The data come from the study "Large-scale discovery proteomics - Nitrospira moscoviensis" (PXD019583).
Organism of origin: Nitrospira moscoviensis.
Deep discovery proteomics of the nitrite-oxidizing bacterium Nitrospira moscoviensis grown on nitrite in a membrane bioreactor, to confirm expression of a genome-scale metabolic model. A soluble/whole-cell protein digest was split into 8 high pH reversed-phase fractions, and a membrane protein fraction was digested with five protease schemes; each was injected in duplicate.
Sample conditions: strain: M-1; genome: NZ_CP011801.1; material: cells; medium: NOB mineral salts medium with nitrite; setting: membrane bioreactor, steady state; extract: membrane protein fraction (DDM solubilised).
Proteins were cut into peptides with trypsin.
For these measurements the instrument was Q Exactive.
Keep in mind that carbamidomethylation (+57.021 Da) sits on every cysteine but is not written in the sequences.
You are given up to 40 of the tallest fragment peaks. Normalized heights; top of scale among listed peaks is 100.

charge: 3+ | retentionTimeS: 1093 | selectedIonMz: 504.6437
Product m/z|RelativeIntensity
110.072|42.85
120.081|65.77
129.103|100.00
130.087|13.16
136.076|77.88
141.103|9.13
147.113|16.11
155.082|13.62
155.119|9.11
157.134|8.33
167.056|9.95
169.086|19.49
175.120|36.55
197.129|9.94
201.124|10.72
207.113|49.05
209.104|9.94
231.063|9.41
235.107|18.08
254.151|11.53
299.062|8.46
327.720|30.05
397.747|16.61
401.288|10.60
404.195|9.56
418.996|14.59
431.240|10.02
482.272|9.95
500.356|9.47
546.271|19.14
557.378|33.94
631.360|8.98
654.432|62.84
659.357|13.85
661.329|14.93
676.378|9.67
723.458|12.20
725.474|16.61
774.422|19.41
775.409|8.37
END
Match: RLM[+15.9949]ELKAPGVIIR (99%)
PTMs: oxidation on M3
Molecular formula: C67H122N20O17S
Explained intensity: 31%
Backbone bonds with an ion: 8 of 12
Protein: DNA-directed RNA polymerase subunit beta' (rpoC, A0A0K2G9J9)
Protein's organism: Nitrospira moscoviensis
Measured neutral mass: 1510.909 Da
Order not fixed by the main ion series: R1-E4
Ion assignments: 654.432 -> y6, 175.120 -> y1, 557.378 -> y5, 327.720 -> y6^2, 546.271 -> b4, 725.474 -> y7, 659.357 -> b5, 723.458 -> b6-CH4SO, 254.151 -> int. PGV, 401.288 -> y3, 482.272 -> b4-CH4SO, 500.356 -> y4, 631.360 -> a5